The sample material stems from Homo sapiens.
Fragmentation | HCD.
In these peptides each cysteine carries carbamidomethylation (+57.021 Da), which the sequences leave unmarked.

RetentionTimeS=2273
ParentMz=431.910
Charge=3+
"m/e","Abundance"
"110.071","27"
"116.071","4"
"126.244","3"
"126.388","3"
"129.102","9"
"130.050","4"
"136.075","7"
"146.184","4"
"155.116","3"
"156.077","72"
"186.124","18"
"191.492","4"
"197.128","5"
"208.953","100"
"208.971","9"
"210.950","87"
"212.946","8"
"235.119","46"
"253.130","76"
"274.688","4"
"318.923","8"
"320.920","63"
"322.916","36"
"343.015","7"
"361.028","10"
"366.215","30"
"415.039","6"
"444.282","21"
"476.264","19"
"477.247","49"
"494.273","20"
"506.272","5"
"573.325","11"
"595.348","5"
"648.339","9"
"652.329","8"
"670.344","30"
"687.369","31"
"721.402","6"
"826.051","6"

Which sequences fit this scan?
KTTIENIQLPH
Estimated probability: 99%
Other contenders: n/a

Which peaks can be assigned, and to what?
253.130  y2+
156.077  y1+
477.247  y4-NH3+
235.119  y2-H2O+
687.369  b6+
670.344  b6-NH3+
366.215  y3+
110.071  Imm-H
444.282  b4+
494.273  y4+
476.264  y4-H2O+
573.325  b5+
721.402  y6+

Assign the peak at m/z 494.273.
That peak, m/z 494.273, is y4+: the last 4 residues (QLPH), charge 1+.

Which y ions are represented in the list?
y1, y2, y3, y4 and y6.

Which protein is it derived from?
DNA replication licensing factor MCM4 (MCM4, P33991), residues 628 to 638.

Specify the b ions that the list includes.
b4, b5 and b6.